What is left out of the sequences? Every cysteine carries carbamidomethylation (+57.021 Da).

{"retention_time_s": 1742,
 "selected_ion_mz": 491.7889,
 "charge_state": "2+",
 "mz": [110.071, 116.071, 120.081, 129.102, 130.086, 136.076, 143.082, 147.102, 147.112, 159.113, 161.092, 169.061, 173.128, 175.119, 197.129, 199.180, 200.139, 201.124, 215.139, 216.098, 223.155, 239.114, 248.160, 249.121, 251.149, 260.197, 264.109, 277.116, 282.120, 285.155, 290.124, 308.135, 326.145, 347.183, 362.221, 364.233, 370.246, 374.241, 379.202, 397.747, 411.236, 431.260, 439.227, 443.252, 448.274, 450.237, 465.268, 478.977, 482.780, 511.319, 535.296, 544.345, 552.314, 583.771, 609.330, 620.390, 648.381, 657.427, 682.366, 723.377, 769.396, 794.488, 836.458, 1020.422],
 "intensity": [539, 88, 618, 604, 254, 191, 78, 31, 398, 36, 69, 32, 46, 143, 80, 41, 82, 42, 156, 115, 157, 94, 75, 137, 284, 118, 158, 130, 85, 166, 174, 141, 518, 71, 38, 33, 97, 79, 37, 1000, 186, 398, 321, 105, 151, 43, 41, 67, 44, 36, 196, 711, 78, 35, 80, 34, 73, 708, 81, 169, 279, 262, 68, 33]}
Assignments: 147.112 y1 | 260.197 y2 | 374.241 y3 | 431.260 y4 | 544.345 y5 | 657.427 y6 | 794.488 y7 | 397.747 y7++ | 448.274 y8++ | 326.145 b3 | 439.227 b4 | 552.314 b5 | 609.330 b6 | 723.377 b7 | 836.458 b8 | 129.102 y1-H2O | 130.086 y1-NH3 | 308.135 b3-H2O | 161.092 a2 | 411.236 a4 | 482.780 precursor-H2O++ | 223.155 internal-HL-CO | 239.114 internal-TH | 251.149 internal-HL | 285.155 internal-IGN | 364.233 internal-HLI | 110.071 immonium H
Assignment: STHLIGNIK 99%
Intensity explained: 67%
Bonds covered: 8 of 8
Protein match: KICSTOR complex protein ITFG2 (ITFG2, Q969R8)
Order not fixed by the main ion series: none

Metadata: The biological material was derived from Homo sapiens. Fragmentation was carried out by HCD.